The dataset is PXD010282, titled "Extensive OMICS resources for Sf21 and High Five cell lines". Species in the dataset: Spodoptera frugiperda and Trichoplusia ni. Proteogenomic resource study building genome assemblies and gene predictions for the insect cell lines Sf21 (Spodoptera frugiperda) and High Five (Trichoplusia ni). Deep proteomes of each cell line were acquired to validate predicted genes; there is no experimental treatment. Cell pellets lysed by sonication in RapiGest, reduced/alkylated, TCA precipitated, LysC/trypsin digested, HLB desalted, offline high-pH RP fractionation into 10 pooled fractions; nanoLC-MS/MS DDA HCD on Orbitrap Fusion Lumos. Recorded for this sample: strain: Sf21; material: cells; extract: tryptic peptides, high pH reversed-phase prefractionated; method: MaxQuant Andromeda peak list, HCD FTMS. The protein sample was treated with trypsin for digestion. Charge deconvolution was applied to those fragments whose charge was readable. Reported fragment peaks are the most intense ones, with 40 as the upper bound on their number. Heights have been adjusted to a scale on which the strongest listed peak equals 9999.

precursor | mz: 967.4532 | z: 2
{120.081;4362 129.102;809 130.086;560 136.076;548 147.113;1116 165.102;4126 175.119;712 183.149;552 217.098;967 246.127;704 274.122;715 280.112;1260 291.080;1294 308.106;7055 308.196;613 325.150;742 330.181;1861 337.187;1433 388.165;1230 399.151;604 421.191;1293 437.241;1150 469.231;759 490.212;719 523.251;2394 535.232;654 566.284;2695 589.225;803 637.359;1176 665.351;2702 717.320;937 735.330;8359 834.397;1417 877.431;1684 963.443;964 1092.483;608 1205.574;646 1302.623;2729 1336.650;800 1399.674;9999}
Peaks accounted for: 1399.674 is y12 | 735.330 is y6 | 308.106 is b2 | 120.081 is imm. F | 1302.623 is y11 | 665.351 is internal PPLEEV | 566.284 is internal PPLEE | 523.251 is y4 | 337.187 is y2 | 834.397 is y7 | 421.191 is b3 | 280.112 is a2 | 388.165 is internal C[Carbamidomethyl]LN | 437.241 is internal PPLE | 147.113 is y1 | 963.443 is y8 | 717.320 is y6-H2O | 129.102 is y1-H2O | 589.225 is internal PDGEW[Trp->Kynurenin] | 469.231 is internal PLEE | 274.122 is internal C[Carbamidomethyl]L | 246.127 is internal C[Carbamidomethyl]L-CO | 535.232 is b4 | 1205.574 is y10 | 308.196 is internal PPL | 1092.483 is y9 | 399.151 is internal PDGE | 130.086 is y1-NH3
Shortlist:
1. FC[Carbamidomethyl]LNPPLEEVPDGEW[Trp->Kynurenin]K, probability 90%
PTMs: carbamidomethylation on C2 and oxidation to kynurenine on W15 | Molecular formula: C87H128N20O28S | Precursor mass error: -0.5 ppm | Intensity explained: 79% | Neutral mass: 1932.892 Da | Order not fixed by the main ion series: F1-C2, P11-D12, G13-E14